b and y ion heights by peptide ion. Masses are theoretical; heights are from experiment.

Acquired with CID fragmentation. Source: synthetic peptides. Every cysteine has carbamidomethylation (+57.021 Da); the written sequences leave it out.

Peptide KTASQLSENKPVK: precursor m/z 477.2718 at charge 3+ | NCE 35
147.113[3] y1
151.097[1] b3^2+
172.121[1] y3^2+
230.150[1] b2
236.168[1] y4^2+
246.181[1] y2
258.642[1] b5^2+
293.190[6] y5^2+
301.187[2] b3
315.184[1] b6^2+
343.234[8] y3
357.711[2] y6^2+
358.701[2] b7^2+
388.219[1] b4
401.227[7] y7^2+
423.222[1] b8^2+
457.769[4] y8^2+
471.329[47] y4
516.278[6] b5
521.798[2] y9^2+
544.291[1] b10^2+
565.314[14] y10^2+
585.372[7] y5
592.817[2] b11^2+
600.833[29] y11^2+
629.362[6] b6
642.351[30] b12^2+
651.357[100] y12^2+
714.414[6] y6
716.394[2] b7
801.446[12] y7
845.436[3] b8
914.531[1] y8
959.479[2] b9
1042.589[1] y9
1087.574[1] b10
1129.621[1] y10
1184.627[1] b11
1200.658[1] y11

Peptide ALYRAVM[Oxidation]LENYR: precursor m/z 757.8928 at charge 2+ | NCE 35
337.703[1] b6^2+
338.182[10] y2
348.192[3] b3
411.221[2] b7^2+
421.197[1] y6^2+
452.225[100] y3
504.293[30] b4
506.250[3] y8^2+
532.284[3] b9^2+
575.330[12] b5
581.268[19] y4
584.301[10] y9^2+
589.305[6] b10^2+
665.832[46] y10^2+
670.837[11] b11^2+
674.398[39] b6
694.352[49] y5
722.374[14] y11^2+
821.434[19] b7
841.387[25] y6
934.518[19] b8
940.456[18] y7
1011.493[36] y8
1063.560[74] b9
1167.594[1] y9
1177.603[21] b10
1340.667[20] b11

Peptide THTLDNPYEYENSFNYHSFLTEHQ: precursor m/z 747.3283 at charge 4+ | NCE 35
227.126[1] b4^2+
239.114[1] b2
257.616[1] y4^2+
284.135[1] y2
314.158[1] y5^2+
333.495[1] y8^3+
340.162[1] b3
341.661[1] b6^2+
390.188[23] b7^2+
413.178[1] y3
431.209[1] y7^2+
453.246[2] b4
471.719[14] b8^2+
499.738[6] y8^2+
514.226[6] y4
536.241[31] b9^2+
568.273[6] b5
581.270[5] y9^2+
617.772[29] b10^2+
627.310[5] y5
638.291[16] y10^2+
682.294[100] b11^2+
682.294[100] y16^3+
682.315[100] b6
709.301[2] b17^3+
736.648[3] y17^3+
738.312[21] b18^3+
739.315[13] b12^2+
774.378[10] y6
779.368[5] b7
787.335[2] b19^3+
807.014[3] y19^3+
812.363[99] y13^2+
825.029[1] b20^3+
845.356[1] y20^3+
858.712[1] b21^3+
861.410[4] y7
883.051[1] y21^3+
901.726[1] b22^3+
913.387[6] b15^2+
916.733[4] y22^3+
942.432[13] b8
962.419[1] y23^3+
994.919[2] b16^2+
998.469[2] y8
1063.448[1] b17^2+
1071.474[26] b9
1106.964[1] b18^2+
1152.995[1] y18^2+
1161.532[1] y9
1180.498[1] b19^2+
1210.017[1] y19^2+
1234.537[3] b10
1237.040[1] b20^2+
1275.575[1] y10
1287.564[1] b21^2+
1363.580[1] b11
1422.644[1] y11
1477.623[1] b12

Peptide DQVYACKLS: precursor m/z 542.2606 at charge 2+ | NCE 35
219.134[5] y2
244.093[57] b2
254.133[1] y4^2+
289.652[4] y5^2+
343.161[43] b3
347.229[11] y3
371.184[1] y6^2+
420.718[2] y7^2+
484.747[4] y8^2+
506.225[20] b4
507.260[24] y4
577.262[12] b5
578.297[39] y5
737.292[17] b6
741.360[100] y6
840.428[50] y7
865.387[36] b7
968.487[1] y8
978.471[18] b8